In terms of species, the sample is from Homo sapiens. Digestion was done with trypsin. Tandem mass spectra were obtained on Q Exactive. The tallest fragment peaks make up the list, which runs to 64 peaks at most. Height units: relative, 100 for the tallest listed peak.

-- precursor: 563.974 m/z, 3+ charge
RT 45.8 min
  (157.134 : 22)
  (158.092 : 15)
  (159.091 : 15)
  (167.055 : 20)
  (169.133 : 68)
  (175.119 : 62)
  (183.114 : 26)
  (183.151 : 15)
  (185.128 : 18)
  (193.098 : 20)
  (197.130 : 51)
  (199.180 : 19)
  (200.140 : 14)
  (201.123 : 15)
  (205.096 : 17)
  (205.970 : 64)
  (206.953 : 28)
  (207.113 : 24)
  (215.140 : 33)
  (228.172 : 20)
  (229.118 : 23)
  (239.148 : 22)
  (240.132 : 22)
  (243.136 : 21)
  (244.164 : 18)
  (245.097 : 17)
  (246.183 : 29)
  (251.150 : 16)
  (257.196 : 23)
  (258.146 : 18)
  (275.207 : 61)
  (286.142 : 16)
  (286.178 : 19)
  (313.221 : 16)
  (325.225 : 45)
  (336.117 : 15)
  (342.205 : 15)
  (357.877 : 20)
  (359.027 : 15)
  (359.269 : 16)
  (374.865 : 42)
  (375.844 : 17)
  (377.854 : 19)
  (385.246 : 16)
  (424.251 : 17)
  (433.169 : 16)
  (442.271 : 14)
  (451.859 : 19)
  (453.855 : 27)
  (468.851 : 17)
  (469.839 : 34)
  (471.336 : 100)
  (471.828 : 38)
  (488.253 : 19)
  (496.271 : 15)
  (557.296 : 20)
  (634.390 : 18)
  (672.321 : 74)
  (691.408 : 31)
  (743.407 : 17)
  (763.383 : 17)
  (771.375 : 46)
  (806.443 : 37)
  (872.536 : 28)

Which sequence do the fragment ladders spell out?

For the precursor at m/z 563.974 in charge state 3+, the neutral mass is 1688.900 Da.

We read the y series from the C-terminus, starting from water plus a proton (19.018):
y2 275.207: +256.189 = tentatively K + K
y4 471.336: +196.129 = perhaps P + V (order unknown)
y5 634.390: +163.054 = Y
y6 691.408: +57.018 = G
y7 806.443: +115.035 = D
Taking the last y ion from MH+ leaves 883.46 = an unread stretch

b ladder, read from the N-terminal end, beginning with a proton (1.007):
b2 200.140: +199.133 = perhaps A + K (order unknown)
b3 313.221: +113.081 = L/I
b4 442.271: +129.050 = E
b5 557.296: +115.025 = D
b6 672.321: +115.025 = D
b7 771.375: +99.054 = V

b 771.375 plus y 806.443 differs from the neutral mass plus two protons by 113.10 = L/I

Sequence with mass gaps: (199.133 Da)LEDDVLDGY(196.129 Da)(256.189 Da). L = Leu or Ile.

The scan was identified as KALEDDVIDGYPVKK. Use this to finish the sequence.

The gap of 199.133 is KA, calculated 199.132.
The gap of 196.129 is PV, calculated 196.121.
The gap of 256.189 is KK, calculated 256.190.
Total: 1688.899 Da calculated, 1688.900 Da from the precursor.

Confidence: 0.99
Assigned peaks: y4 471.336 | b6 672.321 | y2 275.207 | b7 771.375 | internal-PVK 325.225 | y7 806.443 | y6 691.408 | b2-17 183.114 | y2-18 257.196 | b5 557.296 | y5 634.390 | b4-18 424.251 | b3 313.221 | internal-DGYP 433.169 | internal-IDG 286.142 | internal-DGY 336.117 | b4 442.271 | b2 200.140